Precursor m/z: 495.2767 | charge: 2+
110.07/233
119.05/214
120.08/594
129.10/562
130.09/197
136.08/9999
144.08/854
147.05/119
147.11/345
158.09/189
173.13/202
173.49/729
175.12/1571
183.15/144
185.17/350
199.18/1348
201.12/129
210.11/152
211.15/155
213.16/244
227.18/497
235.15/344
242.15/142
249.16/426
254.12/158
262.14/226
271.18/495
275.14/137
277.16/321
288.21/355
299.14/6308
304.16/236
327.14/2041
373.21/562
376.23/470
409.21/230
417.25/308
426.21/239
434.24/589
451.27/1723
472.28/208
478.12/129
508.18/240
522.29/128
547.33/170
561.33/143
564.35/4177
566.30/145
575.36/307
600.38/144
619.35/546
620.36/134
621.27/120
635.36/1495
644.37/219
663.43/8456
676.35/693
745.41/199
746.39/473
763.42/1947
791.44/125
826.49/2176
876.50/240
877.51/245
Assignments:
immonium Y 136.08
y1-NH3+ 158.09
y1+ 175.12
internal VL-CO 185.17
internal VL 213.16
internal LY-CO 249.16
y2-NH3+ 271.18
internal LY 277.16
y2+ 288.21
a2+ 299.14
b2+ 327.14
internal YVL 376.23
b3+ 426.21
y3-NH3+ 434.24
y3+ 451.27
y4-NH3+ 547.33
y4+ 564.35
y5+ 663.43
y6+ 826.49
Call: YYVLYIR
Match confidence: 0.99
Mods: none | Calculated mass: 988.5382 Da | Mass error: +0.7 ppm | Protein match: Arpin (ARPIN, Q7Z6K5) | Residues: 59-65 | Species: Homo sapiens | Neutral mass: 988.539 Da | Residues the ladder does not order: none

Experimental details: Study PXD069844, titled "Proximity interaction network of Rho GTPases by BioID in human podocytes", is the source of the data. Source species: Homo sapiens. The sample: material: immortalized podocytes, streptavidin pulldown; treatment: BioID bait Rac1; genotype: wild type. The proteins were cleaved with trypsin. Instrument for these spectra: Orbitrap Fusion.